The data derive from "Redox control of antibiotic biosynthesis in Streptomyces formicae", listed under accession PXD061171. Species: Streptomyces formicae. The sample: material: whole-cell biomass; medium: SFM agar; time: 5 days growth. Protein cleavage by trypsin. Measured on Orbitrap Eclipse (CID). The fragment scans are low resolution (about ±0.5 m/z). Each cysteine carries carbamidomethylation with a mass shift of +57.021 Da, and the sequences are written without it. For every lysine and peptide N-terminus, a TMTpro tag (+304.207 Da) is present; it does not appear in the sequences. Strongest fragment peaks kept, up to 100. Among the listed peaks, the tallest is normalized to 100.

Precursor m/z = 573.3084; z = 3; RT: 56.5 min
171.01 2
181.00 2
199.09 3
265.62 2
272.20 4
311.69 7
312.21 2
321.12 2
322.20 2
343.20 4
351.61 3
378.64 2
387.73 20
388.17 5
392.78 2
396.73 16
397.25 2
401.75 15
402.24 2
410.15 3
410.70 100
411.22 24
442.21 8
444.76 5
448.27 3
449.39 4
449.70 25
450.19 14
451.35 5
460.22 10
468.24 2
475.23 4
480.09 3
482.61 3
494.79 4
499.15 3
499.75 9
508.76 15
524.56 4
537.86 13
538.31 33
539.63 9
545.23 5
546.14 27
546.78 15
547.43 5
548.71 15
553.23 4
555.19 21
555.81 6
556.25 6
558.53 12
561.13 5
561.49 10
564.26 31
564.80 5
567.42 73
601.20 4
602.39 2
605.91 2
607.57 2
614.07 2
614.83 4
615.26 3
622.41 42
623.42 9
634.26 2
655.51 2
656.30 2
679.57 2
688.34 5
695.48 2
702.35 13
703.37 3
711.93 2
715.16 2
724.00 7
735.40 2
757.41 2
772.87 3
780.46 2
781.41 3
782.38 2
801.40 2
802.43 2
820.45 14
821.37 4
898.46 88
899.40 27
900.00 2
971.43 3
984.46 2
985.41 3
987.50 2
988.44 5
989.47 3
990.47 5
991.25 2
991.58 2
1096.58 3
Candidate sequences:
1. LGM(+15.99)PTPVTEEAPR (0.99)
Mods: oxidation on M3; Elemental formula: C68[13C]7H125N17[15N]2O24S; Calculated mass: 1716.9041 Da; Precursor mass error: -0.4 ppm; Matched intensity: 48%; Precursor neutral mass: 1716.903 Da; Residues whose order the peaks leave open: L1-G2, P4-T5, P12-R13
Peaks accounted for:
272.20  y2+
343.20  y3+
601.20  y5+
702.35  y6+
801.40  y7+
898.46  y8+
449.70  y8++
1096.58  y10+
548.71  y10++
475.23  b2+
820.45  b5+
410.70  b5++
508.76  b7++
499.75  b7-H2O++
622.41  b3+ or y11++
567.42  prec-H2O+++
602.39  y5+ M+1
703.37  y6+ M+1
821.37  b5+ M+1
899.40  y8+ M+1